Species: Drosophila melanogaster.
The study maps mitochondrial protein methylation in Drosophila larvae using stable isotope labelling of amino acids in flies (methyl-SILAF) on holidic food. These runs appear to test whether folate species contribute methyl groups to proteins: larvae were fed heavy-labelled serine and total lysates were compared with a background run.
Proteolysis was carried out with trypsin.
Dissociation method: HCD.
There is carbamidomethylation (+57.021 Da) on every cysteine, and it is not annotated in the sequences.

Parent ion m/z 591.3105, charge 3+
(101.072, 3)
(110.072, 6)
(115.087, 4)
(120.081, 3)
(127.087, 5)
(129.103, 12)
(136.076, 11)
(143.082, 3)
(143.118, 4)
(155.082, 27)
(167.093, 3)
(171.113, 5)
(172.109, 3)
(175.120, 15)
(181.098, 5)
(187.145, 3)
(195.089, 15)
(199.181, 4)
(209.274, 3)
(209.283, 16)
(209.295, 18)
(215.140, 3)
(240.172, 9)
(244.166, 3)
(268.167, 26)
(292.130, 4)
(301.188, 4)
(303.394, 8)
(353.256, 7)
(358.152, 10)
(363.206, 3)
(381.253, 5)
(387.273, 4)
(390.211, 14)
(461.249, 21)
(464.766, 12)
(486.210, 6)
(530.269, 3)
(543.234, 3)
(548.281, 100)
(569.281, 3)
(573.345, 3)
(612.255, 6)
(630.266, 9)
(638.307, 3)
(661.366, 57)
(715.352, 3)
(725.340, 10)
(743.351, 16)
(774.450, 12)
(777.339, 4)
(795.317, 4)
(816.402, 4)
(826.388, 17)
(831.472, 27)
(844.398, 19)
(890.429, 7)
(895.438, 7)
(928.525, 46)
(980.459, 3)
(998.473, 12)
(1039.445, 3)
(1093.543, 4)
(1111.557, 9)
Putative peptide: GHYQGSLTPGLISASQR, probability 99%
Modifications: none; Formula: C76H122N24O25; Calculated monoisotopic mass: 1770.9013 Da; Error: +4.7 ppm; Share of listed intensity explained: 80%; Bonds covered: 14 of 16; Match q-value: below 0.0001; Residues whose order the peaks leave open: G1-H2, S15-Q16
Marked peaks: 175.120 is y1+, 390.211 is y3+, 461.249 is y4+, 548.281 is y5+, 661.366 is y6+, 774.450 is y7+, 831.472 is y8+, 928.525 is y9+, 464.766 is y9++, 195.089 is b2+, 358.152 is b3+, 486.210 is b4+, 543.234 is b5+, 630.266 is b6+, 743.351 is b7+, 844.398 is b8+, 998.473 is b10+, 1111.557 is b11+, 530.269 is y5-H2O+, 612.255 is b6-H2O+, 725.340 is b7-H2O+, 826.388 is b8-H2O+, 980.459 is b10-H2O+, 1093.543 is b11-H2O+, 167.093 is a2+, 715.352 is a7+, 816.402 is a8+, 127.087 is int(PG-CO), 143.118 is int(GL-CO), 155.082 is int(PG), 171.113 is int(GL), 187.145 is int(LT-CO), 215.140 is int(LT), 268.167 is int(PGL), 292.130 is int(YQ), 381.253 is int(PGLI), 101.072 is immonium Q, 110.072 is immonium H, 136.076 is immonium Y